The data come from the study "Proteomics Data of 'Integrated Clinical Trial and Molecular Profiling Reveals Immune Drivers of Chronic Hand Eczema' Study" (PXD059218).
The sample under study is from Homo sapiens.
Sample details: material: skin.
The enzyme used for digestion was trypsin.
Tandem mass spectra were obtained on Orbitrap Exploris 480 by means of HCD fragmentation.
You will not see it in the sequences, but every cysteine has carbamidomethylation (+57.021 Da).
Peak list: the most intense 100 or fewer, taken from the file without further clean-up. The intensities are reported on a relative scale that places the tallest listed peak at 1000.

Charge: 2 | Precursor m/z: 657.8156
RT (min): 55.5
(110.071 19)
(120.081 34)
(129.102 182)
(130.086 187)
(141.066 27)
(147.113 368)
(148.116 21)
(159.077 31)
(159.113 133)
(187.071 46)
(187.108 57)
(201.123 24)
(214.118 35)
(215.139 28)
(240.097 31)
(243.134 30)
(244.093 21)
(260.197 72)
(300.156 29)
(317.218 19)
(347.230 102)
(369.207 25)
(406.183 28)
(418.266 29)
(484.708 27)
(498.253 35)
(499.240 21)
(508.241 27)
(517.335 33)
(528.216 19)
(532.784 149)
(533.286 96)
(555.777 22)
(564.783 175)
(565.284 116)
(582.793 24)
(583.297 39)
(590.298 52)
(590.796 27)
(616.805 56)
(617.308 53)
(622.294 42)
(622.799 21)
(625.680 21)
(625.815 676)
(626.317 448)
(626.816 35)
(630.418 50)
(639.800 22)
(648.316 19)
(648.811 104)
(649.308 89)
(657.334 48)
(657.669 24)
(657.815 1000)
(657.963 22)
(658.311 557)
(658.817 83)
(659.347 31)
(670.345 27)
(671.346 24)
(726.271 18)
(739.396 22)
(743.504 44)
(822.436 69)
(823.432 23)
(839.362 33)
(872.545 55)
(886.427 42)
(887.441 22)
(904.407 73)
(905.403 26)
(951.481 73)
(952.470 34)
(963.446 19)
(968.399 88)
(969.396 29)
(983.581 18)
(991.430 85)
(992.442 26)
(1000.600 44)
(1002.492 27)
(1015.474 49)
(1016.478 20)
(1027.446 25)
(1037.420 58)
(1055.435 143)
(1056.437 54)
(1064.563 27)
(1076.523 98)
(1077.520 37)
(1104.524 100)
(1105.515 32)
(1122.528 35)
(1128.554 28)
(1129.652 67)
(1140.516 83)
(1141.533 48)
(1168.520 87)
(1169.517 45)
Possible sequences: {"ADLEM(+15.99)QIESLK with a sodium ion in place of a proton (+21.982 Da); the site is not settled": 0.90}
Source protein: Keratin, type I cytoskeletal 14 (KRT14, P02533)
Residues: 233-243
Measured neutral mass: 1313.617 Da
Assignments:
mz,ion
657.815,p 2+
625.815,p-CH4SO 2+
658.311,p 2+ 13C
626.317,p-CH4SO 2+ 13C
147.113,y1
130.086,y1-NH3
129.102,y1-H2O
564.783,y9 2+
532.784,y9-CH4SO 2+
1055.435,b9
565.284,y9 2+ 13C
648.811,p-H2O 2+
347.230,y3
1104.524,b10-CH4SO
533.286,y9-CH4SO 2+ 13C
649.308,p-H2O 2+ 13C
968.399,b8
1168.520,b10
991.430,b9-CH4SO
658.817,p 2+ 13C2
1140.516,a10
904.407,b8-CH4SO
951.481,y8-CH4SO
260.197,y2
822.436,y7-CH4SO
1037.420,b9-H2O
1056.437,b9 13C
590.298,y10-CH4SO 2+
1015.474,y8
187.071,b2
1169.517,b10 13C
622.294,y10 2+
886.427,y7
498.253,y4
626.816,p-CH4SO 2+ 13C2
159.077,a2
969.396,b8 13C
300.156,b3
1128.554,y9
590.796,y10-CH4SO 2+ 13C
508.241,y8 2+
1064.563,y9-CH4SO
905.403,b8-CH4SO 13C
992.442,b9-CH4SO 13C
823.432,y7-CH4SO 13C
739.396,y6
555.777,y9-H2O 2+
148.116,y1 13C
499.240,y8-H2O 2+
622.799,y10 2+ 13C
1016.478,y8 13C